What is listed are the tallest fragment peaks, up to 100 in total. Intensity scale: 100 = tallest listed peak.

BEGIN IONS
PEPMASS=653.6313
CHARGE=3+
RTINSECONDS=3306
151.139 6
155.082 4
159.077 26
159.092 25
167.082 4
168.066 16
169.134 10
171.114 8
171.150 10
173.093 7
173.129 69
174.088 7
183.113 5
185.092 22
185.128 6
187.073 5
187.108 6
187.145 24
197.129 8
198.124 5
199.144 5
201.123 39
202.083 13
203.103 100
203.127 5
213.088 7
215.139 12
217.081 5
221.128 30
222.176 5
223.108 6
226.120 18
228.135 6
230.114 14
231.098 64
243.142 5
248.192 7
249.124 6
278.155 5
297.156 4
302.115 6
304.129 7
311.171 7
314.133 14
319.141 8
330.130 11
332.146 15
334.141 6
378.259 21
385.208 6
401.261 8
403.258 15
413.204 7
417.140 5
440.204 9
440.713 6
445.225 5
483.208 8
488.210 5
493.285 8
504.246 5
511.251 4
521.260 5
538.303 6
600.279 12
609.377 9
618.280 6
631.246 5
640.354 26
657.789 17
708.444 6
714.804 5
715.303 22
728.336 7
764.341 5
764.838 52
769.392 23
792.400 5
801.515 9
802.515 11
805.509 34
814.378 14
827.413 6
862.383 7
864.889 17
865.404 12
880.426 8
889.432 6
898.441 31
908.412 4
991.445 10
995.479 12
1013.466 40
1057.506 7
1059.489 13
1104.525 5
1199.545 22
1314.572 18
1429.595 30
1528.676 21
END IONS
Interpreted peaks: 159.092 is W immonium, 171.150 is VV-CO internal, 173.129 is TV-CO internal, 183.113 is TV-H2O internal, 199.144 is VV internal, 201.123 is TV internal, 203.103 is a_2, 213.088 is b_2-H2O, 231.098 is b_2, 302.115 is DW internal, 314.133 is b_3-H2O, 330.130 is VDD internal, 332.146 is b_3, 378.259 is y_3, 413.204 is b_4-H2O, 417.140 is DDW internal, 440.713 is y_7-H2O++, 493.285 is y_4, 600.279 is y_9++, 640.354 is y_5, 657.789 is y_10++, 715.303 is y_11++, 764.838 is y_12++, 769.392 is y_6, 814.378 is y_13++, 864.889 is y_14++, 880.426 is y_7-H2O, 898.441 is y_7, 1013.466 is y_8, 1199.545 is y_9, 1314.572 is y_10, 1429.595 is y_11, 1528.676 is y_12
Best hit: TETVVDDWDEEFDR[Label:13C(6)15N(4)]GK[Label:13C(6)15N(2)]
Probability correct: 99%
Runners-up: none found
PTMs: a heavy SILAC label on R14 and a heavy SILAC label on K16
Formula: C71[13C]12H121N15[15N]6O33
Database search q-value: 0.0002
Protein match: Ubiquitin carboxyl-terminal hydrolase 36 (USP36, Q9P275)
Protein positions: 1065-1080
Measured neutral mass: 1957.872 Da
Order not shown by the fragments: T1-E2, R14-K16

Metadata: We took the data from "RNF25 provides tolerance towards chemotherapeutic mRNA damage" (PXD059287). Sample origin: Homo sapiens. Conditions of this sample: strain: HAP1; material: cells; dose: 5 µM; time: 4 hours; extract: diGly (ubiquitin remnant) peptide enrichment. Digestion of the proteins employed trypsin. For these measurements the instrument was Q Exactive Plus and fragmentation was done by HCD.